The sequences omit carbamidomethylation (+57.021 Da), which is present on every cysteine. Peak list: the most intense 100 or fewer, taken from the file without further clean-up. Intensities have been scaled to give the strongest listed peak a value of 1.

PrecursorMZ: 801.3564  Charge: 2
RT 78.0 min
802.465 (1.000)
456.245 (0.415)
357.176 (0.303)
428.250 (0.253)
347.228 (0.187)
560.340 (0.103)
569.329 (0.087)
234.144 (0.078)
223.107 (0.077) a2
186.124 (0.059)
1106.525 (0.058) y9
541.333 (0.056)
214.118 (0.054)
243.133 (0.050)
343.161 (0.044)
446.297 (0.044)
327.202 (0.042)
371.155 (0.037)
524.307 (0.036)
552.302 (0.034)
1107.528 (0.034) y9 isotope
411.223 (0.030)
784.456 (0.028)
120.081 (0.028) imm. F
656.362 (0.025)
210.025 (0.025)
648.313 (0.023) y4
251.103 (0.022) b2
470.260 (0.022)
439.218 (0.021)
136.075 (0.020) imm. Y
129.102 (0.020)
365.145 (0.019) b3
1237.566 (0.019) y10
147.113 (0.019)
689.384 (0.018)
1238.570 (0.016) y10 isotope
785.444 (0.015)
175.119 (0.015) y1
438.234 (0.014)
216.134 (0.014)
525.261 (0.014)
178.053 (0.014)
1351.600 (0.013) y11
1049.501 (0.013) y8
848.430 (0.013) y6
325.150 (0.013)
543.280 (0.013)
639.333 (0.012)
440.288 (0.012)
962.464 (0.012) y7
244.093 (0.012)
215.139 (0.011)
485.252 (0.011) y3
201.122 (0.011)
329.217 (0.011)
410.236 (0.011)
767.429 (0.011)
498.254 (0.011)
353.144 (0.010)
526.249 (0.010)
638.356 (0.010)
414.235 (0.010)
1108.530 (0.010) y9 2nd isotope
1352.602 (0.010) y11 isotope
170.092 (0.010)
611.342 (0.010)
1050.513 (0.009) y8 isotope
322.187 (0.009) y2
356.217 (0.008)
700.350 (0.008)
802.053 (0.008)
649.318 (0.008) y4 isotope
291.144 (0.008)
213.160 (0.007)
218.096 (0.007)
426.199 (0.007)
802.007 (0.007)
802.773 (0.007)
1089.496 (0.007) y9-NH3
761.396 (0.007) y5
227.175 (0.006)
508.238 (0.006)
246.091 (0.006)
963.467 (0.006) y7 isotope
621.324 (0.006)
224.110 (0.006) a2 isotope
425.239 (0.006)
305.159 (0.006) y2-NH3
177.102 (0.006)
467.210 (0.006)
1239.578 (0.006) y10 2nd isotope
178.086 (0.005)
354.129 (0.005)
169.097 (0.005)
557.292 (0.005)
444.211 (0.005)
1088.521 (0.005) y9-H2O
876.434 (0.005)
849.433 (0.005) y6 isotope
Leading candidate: SYNMGSNSIYYFR
Conf.: 0.90
Chemical formula: C72H100N18O22S; Theoretical neutral mass: 1600.6980 Da; Error: +0.1 ppm; Share of listed intensity explained: 12%; Bond coverage: 11 of 12; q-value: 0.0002; Source protein: Cystatin-M (CST6, Q15828); Taxon: Homo sapiens; Precursor neutral mass: 1600.698 Da; Peptide ends: one end was not made by the enzyme; Residues the ladder does not order: S1-Y2

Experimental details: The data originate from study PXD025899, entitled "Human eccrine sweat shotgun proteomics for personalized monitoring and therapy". Sample from Homo sapiens. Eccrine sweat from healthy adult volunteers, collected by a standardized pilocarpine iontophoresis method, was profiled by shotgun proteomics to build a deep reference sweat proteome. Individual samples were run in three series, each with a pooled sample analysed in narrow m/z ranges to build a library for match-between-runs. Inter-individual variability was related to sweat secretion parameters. Recorded for this sample: run type: pooled QC. Peptides were generated by digestion with trypsin. Mass spectrometer Q Exactive Plus, fragmentation HCD.